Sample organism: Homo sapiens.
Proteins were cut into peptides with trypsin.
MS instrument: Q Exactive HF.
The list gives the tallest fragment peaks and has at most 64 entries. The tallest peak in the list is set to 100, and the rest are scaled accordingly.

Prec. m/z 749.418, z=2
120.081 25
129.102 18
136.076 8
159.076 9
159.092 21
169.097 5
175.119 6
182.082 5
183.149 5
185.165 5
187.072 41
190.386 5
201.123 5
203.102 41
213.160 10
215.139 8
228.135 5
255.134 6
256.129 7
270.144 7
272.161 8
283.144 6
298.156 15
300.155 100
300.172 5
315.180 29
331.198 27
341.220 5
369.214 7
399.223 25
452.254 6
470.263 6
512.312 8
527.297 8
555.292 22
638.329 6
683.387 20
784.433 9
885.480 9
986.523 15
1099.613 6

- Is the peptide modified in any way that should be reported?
  The answer is no.

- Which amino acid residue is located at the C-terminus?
  Serine, written S.

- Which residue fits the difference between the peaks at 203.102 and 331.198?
  Between the peaks lies a gap of 128.096, matching lysine (K), for which the residue mass is 128.095.

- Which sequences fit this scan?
  DALVLTPASLWKPS [0.99]

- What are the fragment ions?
  159.076 = a2+, 159.092 = immonium W, 169.097 = int(PA), 185.165 = int(LV-CO), 187.072 = b2+, 201.123 = int(SL), 203.102 = y2+, 213.160 = int(LV), 215.139 = int(LT), 256.129 = int(PAS), 270.144 = int(TPA), 272.161 = a3+, 300.155 = b3+, 300.172 = int(LW), 315.180 = int(WK), 331.198 = y3+, 369.214 = int(PASL), 399.223 = b4+, 512.312 = b5+, 555.292 = int(PASLW), 683.387 = y13-NH3++, 885.480 = y8+, 986.523 = y9+, 1099.613 = y10+